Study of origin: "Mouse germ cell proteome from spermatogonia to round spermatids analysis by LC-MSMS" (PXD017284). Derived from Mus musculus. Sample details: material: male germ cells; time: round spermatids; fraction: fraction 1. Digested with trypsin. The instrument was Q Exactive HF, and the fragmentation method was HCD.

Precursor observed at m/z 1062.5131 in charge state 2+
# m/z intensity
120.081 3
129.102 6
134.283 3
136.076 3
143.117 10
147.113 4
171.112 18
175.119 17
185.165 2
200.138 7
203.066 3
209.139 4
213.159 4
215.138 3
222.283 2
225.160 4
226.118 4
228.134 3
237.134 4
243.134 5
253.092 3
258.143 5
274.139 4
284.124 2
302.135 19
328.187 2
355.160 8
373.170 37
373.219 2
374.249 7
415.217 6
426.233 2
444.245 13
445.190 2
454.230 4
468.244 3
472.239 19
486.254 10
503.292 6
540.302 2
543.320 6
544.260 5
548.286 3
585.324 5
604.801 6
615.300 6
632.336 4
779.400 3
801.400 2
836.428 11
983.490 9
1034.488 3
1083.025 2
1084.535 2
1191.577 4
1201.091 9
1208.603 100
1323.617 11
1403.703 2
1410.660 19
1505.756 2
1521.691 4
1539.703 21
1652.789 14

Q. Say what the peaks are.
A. 175.119 y1 +R | 374.249 y3 +AK | 503.292 y4 +E | 632.336 y5 +E | 779.400 y6 +F | 836.428 y7 +G | 983.490 y8 +F | 1208.603 y10 +PQ | 604.801 y10^2 | 1323.617 y11 +D | 1410.660 y12 +S | 1539.703 y13 +E | 1652.789 y14 +L | 171.112 b2 +AV | 258.143 b3 +S | 373.170 b4 +D | 472.239 b5 +V | 585.324 b6 +L | 801.400 b8 +ES | 615.300 y5-NH3 | 1191.577 y10-NH3 | 1521.691 y13-H2O | 355.160 b4-H2O | 454.230 b5-H2O | 143.117 a2 | 444.245 a5 | 185.165 int(VL-CO) | 200.138 int(AK) | 203.066 int(SD) | 213.159 int(VL) | 215.138 int(LE-CO) | 226.118 int(PQ) | 243.134 int(LE) | 284.124 int(VSD-H2O) | 302.135 int(VSD) | 328.187 int(DVL) | 415.217 int(SDVL) | 445.190 int(LESD) | 120.081 imm. F

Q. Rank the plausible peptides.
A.
- AVSDVLESDPQFGFEEAKR (99%)

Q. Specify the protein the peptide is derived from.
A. 4'-phosphopantetheine phosphatase (Pank4, Q80YV4), residues 573 to 591.